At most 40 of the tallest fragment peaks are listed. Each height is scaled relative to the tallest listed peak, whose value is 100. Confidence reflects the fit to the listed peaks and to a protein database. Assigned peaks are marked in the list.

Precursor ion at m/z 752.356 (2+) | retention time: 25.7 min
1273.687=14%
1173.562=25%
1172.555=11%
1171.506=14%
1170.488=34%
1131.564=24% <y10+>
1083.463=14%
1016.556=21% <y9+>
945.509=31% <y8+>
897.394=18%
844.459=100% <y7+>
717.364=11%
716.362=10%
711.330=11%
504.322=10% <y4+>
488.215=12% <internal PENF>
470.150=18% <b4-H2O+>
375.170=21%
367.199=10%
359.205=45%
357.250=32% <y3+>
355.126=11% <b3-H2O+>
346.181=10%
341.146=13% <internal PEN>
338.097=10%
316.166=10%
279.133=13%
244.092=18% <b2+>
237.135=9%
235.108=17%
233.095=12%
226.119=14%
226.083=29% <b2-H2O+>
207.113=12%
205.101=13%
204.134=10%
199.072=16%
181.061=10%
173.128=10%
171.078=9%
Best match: ENEDATPENFPIK
How sure: firm
Modifications: none
Chemical formula: C65H98N16O25
Calculated monoisotopic mass: 1502.6889 Da
Matched intensity: 44%
Backbone bonds with an ion: 7 of 12
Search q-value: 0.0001
Measured neutral mass: 1502.697 Da
Another precursor seems to contribute: FSVSGEGEGDATYGK (2+), giving 204.134 (y2+), 235.108 (b2+), 367.199 (y3+), 711.330 (y7+), 897.394 (y9+), 1083.463 (y11+), 1170.488 (y12+)

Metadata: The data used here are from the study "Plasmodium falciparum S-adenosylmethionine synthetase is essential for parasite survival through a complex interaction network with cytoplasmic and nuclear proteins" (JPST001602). Recorded for this sample: organism: Plasmodium falciparum; strain: NF54; extract: streptavidin pull-down of biotinylated proteins; method: nanoLC-MS/MS Orbitrap Exploris 480 DDA positive mode. Cleaved with trypsin. For these spectra the fragmentation method was HCD.